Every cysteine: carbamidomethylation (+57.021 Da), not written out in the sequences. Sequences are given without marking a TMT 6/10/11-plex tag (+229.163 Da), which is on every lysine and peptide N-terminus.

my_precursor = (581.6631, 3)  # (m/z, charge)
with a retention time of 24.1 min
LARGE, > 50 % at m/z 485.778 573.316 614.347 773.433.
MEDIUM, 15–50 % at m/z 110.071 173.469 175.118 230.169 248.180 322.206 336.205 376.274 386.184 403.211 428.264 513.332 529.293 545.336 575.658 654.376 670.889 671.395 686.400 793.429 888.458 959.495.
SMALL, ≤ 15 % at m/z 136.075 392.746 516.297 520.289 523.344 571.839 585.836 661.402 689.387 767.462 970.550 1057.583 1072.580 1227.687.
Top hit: RGVELADSLGLPMR
Chance of being right: 0.99
Alternative assignments: none
Theoretical neutral mass: 1741.9712 Da
Error: -2.1 ppm
Matched intensity: 78%
Bonds covered: 9 of 13
Protein: N-acetyltransferase-like protein (CTHT_0055410, G0SC02)
Location: 170-183
Neutral mass: 1741.967 Da
Residues the ladder does not order: R1-E4, P12-M13
Peak assignments: 175.118 is y1 | 403.211 is y3 | 516.297 is y4 | 573.316 is y5 | 686.400 is y6 | 773.433 is y7 | 888.458 is y8 | 959.495 is y9 | 1072.580 is y10 | 336.205 is b4^2 | 392.746 is b5^2 | 428.264 is b6^2 | 970.550 is b7 | 485.778 is b7^2 | 1057.583 is b8 | 529.293 is b8^2 | 585.836 is b9^2 | 1227.687 is b10 | 614.347 is b10^2 | 670.889 is b11^2 | 386.184 is y3-17 | 654.376 is b4-17 | 767.462 is b5-17 | 520.289 is b8-18^2 | 575.658 is p-18^3 | 230.169 is tag ion | 671.395 is b11^2 M+1

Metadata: The sample material stems from Thermochaetoides thermophila. Recorded for this sample: strain: CGMCC 3.17990; material: mycelium; medium: CCM medium; time: 3 days growth; temperature: 30, 50 and 55 °C mixed in one TMT set; fraction: 16. Enzyme: trypsin. The mass spectrometer used was Q Exactive Plus, with HCD as the fragmentation method.